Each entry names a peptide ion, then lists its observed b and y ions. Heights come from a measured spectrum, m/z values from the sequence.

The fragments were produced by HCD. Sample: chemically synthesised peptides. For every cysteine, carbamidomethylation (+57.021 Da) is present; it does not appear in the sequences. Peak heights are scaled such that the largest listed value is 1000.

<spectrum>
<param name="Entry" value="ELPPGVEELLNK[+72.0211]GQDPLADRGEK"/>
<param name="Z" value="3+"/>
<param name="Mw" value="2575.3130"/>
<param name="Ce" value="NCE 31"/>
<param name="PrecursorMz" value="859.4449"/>
<ions>
<Peak mz="147.113" intensity="96" assignment="y1"/>
<Peak mz="243.134" intensity="528" assignment="b2"/>
<Peak mz="276.155" intensity="40" assignment="y2"/>
<Peak mz="340.187" intensity="29" assignment="b3"/>
<Peak mz="443.243" intensity="650" assignment="y8^2"/>
<Peak mz="489.278" intensity="67" assignment="y4"/>
<Peak mz="500.757" intensity="4" assignment="y9^2"/>
<Peak mz="593.297" intensity="71" assignment="y11^2"/>
<Peak mz="604.305" intensity="63" assignment="y5"/>
<Peak mz="675.342" intensity="92" assignment="y6"/>
<Peak mz="693.355" intensity="85" assignment="y12^2"/>
<Peak mz="722.372" intensity="63" assignment="b7"/>
<Peak mz="750.376" intensity="61" assignment="y13^2"/>
<Peak mz="788.426" intensity="40" assignment="y7"/>
<Peak mz="788.914" intensity="25" assignment="b14^2"/>
<Peak mz="851.415" intensity="374" assignment="b8"/>
<Peak mz="863.460" intensity="63" assignment="y15^2"/>
<Peak mz="885.479" intensity="325" assignment="y8"/>
<Peak mz="964.499" intensity="11" assignment="b9"/>
<Peak mz="992.503" intensity="68" assignment="y17^2"/>
<Peak mz="1000.506" intensity="106" assignment="y9"/>
<Peak mz="1042.037" intensity="8" assignment="y18^2"/>
<Peak mz="1070.548" intensity="36" assignment="y19^2"/>
<Peak mz="1119.074" intensity="259" assignment="y20^2"/>
<Peak mz="1122.579" intensity="3" assignment="b20^2"/>
<Peak mz="1128.564" intensity="32" assignment="y10"/>
<Peak mz="1167.600" intensity="225" assignment="y21^2"/>
<Peak mz="1185.586" intensity="41" assignment="y11"/>
<Peak mz="1191.626" intensity="1000" assignment="b11"/>
<Peak mz="1385.702" intensity="26" assignment="y12"/>
<Peak mz="1612.829" intensity="6" assignment="y14"/>
</ions>
</spectrum>

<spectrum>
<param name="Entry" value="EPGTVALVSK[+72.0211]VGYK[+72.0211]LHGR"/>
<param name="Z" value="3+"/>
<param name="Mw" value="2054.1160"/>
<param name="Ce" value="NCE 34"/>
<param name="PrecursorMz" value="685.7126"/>
<ions>
<Peak mz="175.119" intensity="126" assignment="y1"/>
<Peak mz="185.103" intensity="17" assignment="y3^2"/>
<Peak mz="227.103" intensity="19" assignment="b2"/>
<Peak mz="232.140" intensity="225" assignment="y2"/>
<Peak mz="341.703" intensity="13" assignment="y5^2"/>
<Peak mz="369.199" intensity="204" assignment="y3"/>
<Peak mz="423.235" intensity="14" assignment="y6^2"/>
<Peak mz="451.746" intensity="50" assignment="y7^2"/>
<Peak mz="482.283" intensity="173" assignment="y4"/>
<Peak mz="484.240" intensity="18" assignment="b5"/>
<Peak mz="501.280" intensity="46" assignment="y8^2"/>
<Peak mz="555.277" intensity="18" assignment="b6"/>
<Peak mz="601.338" intensity="66" assignment="y9^2"/>
<Peak mz="644.854" intensity="181" assignment="y10^2"/>
<Peak mz="668.361" intensity="21" assignment="b7"/>
<Peak mz="682.399" intensity="180" assignment="y5"/>
<Peak mz="694.388" intensity="124" assignment="y11^2"/>
<Peak mz="750.930" intensity="86" assignment="y12^2"/>
<Peak mz="767.430" intensity="26" assignment="b8"/>
<Peak mz="786.449" intensity="162" assignment="y13^2"/>
<Peak mz="835.983" intensity="45" assignment="y14^2"/>
<Peak mz="845.463" intensity="161" assignment="y6"/>
<Peak mz="854.462" intensity="12" assignment="b9"/>
<Peak mz="902.484" intensity="1000" assignment="y7"/>
<Peak mz="1001.553" intensity="534" assignment="y8"/>
<Peak mz="1201.669" intensity="120" assignment="y9"/>
<Peak mz="1288.701" intensity="384" assignment="y10"/>
<Peak mz="1387.769" intensity="109" assignment="y11"/>
<Peak mz="1500.853" intensity="21" assignment="y12"/>
</ions>
</spectrum>

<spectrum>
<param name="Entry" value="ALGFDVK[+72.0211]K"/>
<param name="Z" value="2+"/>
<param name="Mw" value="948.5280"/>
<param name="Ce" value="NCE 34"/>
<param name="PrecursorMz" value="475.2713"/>
<ions>
<Peak mz="147.113" intensity="387" assignment="y1"/>
<Peak mz="185.128" intensity="338" assignment="b2"/>
<Peak mz="242.150" intensity="123" assignment="b3"/>
<Peak mz="347.229" intensity="839" assignment="y2"/>
<Peak mz="446.297" intensity="208" assignment="y3"/>
<Peak mz="561.324" intensity="243" assignment="y4"/>
<Peak mz="708.393" intensity="139" assignment="y5"/>
<Peak mz="765.414" intensity="1000" assignment="y6"/>
</ions>
</spectrum>

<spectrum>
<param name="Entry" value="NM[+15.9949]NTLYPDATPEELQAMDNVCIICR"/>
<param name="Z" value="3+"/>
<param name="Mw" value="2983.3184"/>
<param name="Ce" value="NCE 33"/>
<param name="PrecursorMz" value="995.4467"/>
<ions>
<Peak mz="175.119" intensity="1000" assignment="y1"/>
<Peak mz="262.086" intensity="663" assignment="b2"/>
<Peak mz="477.176" intensity="520" assignment="b4"/>
<Peak mz="590.260" intensity="290" assignment="b5"/>
<Peak mz="753.324" intensity="234" assignment="b6"/>
<Peak mz="934.460" intensity="335" assignment="y7"/>
<Peak mz="1049.487" intensity="379" assignment="y8"/>
<Peak mz="1234.541" intensity="183" assignment="b11"/>
<Peak mz="1363.583" intensity="300" assignment="b12"/>
</ions>
</spectrum>

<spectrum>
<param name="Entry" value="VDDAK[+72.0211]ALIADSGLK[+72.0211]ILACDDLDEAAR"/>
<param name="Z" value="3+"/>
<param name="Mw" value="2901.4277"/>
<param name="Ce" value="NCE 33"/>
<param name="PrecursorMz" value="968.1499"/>
<ions>
<Peak mz="175.119" intensity="643" assignment="y1"/>
<Peak mz="215.103" intensity="104" assignment="b2"/>
<Peak mz="246.156" intensity="348" assignment="y2"/>
<Peak mz="317.193" intensity="452" assignment="y3"/>
<Peak mz="330.130" intensity="232" assignment="b3"/>
<Peak mz="401.167" intensity="167" assignment="b4"/>
<Peak mz="446.236" intensity="896" assignment="y4"/>
<Peak mz="561.263" intensity="470" assignment="y5"/>
<Peak mz="586.296" intensity="109" assignment="b11^2"/>
<Peak mz="601.283" intensity="358" assignment="b5"/>
<Peak mz="672.320" intensity="596" assignment="b6"/>
<Peak mz="674.347" intensity="807" assignment="y6"/>
<Peak mz="785.404" intensity="919" assignment="b7"/>
<Peak mz="789.374" intensity="852" assignment="y7"/>
<Peak mz="898.488" intensity="625" assignment="b8"/>
<Peak mz="904.401" intensity="1000" assignment="y8"/>
<Peak mz="969.525" intensity="256" assignment="b9"/>
<Peak mz="1084.552" intensity="83" assignment="b10"/>
<Peak mz="1171.584" intensity="93" assignment="b11"/>
<Peak mz="1228.606" intensity="210" assignment="b12"/>
<Peak mz="1341.690" intensity="437" assignment="b13"/>
</ions>
</spectrum>

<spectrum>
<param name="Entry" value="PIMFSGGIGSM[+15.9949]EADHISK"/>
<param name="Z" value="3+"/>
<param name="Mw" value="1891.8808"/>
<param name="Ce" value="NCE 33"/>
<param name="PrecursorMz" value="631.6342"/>
<ions>
<Peak mz="147.113" intensity="362" assignment="y1"/>
<Peak mz="211.144" intensity="1000" assignment="b2"/>
<Peak mz="234.145" intensity="407" assignment="y2"/>
<Peak mz="342.185" intensity="187" assignment="b3"/>
<Peak mz="347.229" intensity="155" assignment="y3"/>
<Peak mz="473.719" intensity="116" assignment="y8^2"/>
<Peak mz="484.288" intensity="235" assignment="y4"/>
<Peak mz="489.253" intensity="110" assignment="b4"/>
<Peak mz="517.235" intensity="74" assignment="y9^2"/>
<Peak mz="545.745" intensity="165" assignment="y10^2"/>
<Peak mz="599.315" intensity="242" assignment="y5"/>
<Peak mz="670.352" intensity="292" assignment="y6"/>
<Peak mz="690.328" intensity="364" assignment="b7"/>
<Peak mz="702.825" intensity="118" assignment="y14^2"/>
<Peak mz="799.394" intensity="301" assignment="y7"/>
<Peak mz="803.412" intensity="75" assignment="b8"/>
<Peak mz="841.879" intensity="77" assignment="y16^2"/>
<Peak mz="860.433" intensity="84" assignment="b9"/>
<Peak mz="946.430" intensity="86" assignment="y8"/>
<Peak mz="1033.462" intensity="169" assignment="y9"/>
<Peak mz="1090.483" intensity="461" assignment="y10"/>
<Peak mz="1317.610" intensity="107" assignment="y13"/>
<Peak mz="1404.642" intensity="177" assignment="y14"/>
<Peak mz="1409.608" intensity="63" assignment="b14"/>
</ions>
</spectrum>

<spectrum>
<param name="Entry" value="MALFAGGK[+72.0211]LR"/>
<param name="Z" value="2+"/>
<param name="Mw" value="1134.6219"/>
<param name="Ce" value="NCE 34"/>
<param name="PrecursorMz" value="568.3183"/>
<ions>
<Peak mz="175.119" intensity="1000" assignment="y1"/>
<Peak mz="203.085" intensity="772" assignment="b2"/>
<Peak mz="288.203" intensity="57" assignment="y2"/>
<Peak mz="316.169" intensity="333" assignment="b3"/>
<Peak mz="488.319" intensity="66" assignment="y3"/>
<Peak mz="545.341" intensity="70" assignment="y4"/>
<Peak mz="602.362" intensity="620" assignment="y5"/>
<Peak mz="673.399" intensity="752" assignment="y6"/>
<Peak mz="820.468" intensity="536" assignment="y7"/>
<Peak mz="933.552" intensity="164" assignment="y8"/>
</ions>
</spectrum>

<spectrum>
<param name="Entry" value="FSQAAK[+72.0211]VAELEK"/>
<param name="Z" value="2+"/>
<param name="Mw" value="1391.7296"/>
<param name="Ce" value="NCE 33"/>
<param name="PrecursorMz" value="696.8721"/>
<ions>
<Peak mz="147.113" intensity="226" assignment="y1"/>
<Peak mz="235.108" intensity="155" assignment="b2"/>
<Peak mz="276.155" intensity="163" assignment="y2"/>
<Peak mz="353.182" intensity="9" assignment="b6^2"/>
<Peak mz="363.166" intensity="178" assignment="b3"/>
<Peak mz="389.239" intensity="310" assignment="y3"/>
<Peak mz="434.203" intensity="138" assignment="b4"/>
<Peak mz="444.755" intensity="36" assignment="y7^2"/>
<Peak mz="480.274" intensity="30" assignment="y8^2"/>
<Peak mz="505.241" intensity="67" assignment="b5"/>
<Peak mz="518.282" intensity="263" assignment="y4"/>
<Peak mz="589.319" intensity="736" assignment="y5"/>
<Peak mz="688.388" intensity="766" assignment="y6"/>
<Peak mz="705.357" intensity="52" assignment="b6"/>
<Peak mz="804.425" intensity="19" assignment="b7"/>
<Peak mz="888.504" intensity="641" assignment="y7"/>
<Peak mz="959.541" intensity="956" assignment="y8"/>
<Peak mz="1030.578" intensity="1000" assignment="y9"/>
<Peak mz="1158.636" intensity="146" assignment="y10"/>
<Peak mz="1245.668" intensity="141" assignment="y11"/>
</ions>
</spectrum>